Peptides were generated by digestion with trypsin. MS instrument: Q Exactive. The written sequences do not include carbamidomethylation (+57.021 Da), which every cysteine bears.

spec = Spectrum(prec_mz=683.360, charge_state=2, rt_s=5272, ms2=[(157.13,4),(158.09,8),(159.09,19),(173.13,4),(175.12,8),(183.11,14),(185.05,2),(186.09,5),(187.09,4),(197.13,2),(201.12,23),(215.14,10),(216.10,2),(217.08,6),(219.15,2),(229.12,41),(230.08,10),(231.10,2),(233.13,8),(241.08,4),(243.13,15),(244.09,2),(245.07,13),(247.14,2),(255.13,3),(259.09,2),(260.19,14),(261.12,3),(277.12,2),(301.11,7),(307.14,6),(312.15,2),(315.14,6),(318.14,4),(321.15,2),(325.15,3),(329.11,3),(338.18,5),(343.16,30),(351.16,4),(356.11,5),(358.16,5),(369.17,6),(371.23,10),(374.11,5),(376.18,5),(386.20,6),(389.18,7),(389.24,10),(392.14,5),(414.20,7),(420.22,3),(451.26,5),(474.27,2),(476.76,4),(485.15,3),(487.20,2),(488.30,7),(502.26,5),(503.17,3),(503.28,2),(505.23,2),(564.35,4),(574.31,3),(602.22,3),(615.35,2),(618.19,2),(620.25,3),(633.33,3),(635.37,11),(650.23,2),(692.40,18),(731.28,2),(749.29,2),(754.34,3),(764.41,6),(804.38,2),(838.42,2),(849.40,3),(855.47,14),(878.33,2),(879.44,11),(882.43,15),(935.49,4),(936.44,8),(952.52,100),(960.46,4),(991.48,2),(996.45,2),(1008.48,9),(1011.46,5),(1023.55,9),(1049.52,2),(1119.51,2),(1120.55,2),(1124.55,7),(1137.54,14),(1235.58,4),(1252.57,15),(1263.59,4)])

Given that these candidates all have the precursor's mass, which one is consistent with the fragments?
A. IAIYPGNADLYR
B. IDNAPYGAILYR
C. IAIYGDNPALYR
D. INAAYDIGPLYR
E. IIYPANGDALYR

Answer: B (IDNAPYGAILYR). b and y ions matched to peaks: 5 for A, 12 for B, 4 for C, 3 for D and 4 for E.

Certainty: 99%
Ion assignments: y1-NH3 = 158.09, y1 = 175.12, a2 = 201.12, b2 = 229.12, internal DNA = 301.11, internal PYG = 318.14, y2-NH3 = 321.15, b3-H2O = 325.15, y2 = 338.18, b3 = 343.16, a4 = 386.20, internal APYG = 389.18, b4 = 414.20, y3 = 451.26, y8++ = 476.76, internal PYGAI = 502.26, y4 = 564.35, internal PYGAIL = 615.35, y6 = 692.40, y7 = 855.47, y8-NH3 = 935.49, y8 = 952.52, y9 = 1023.55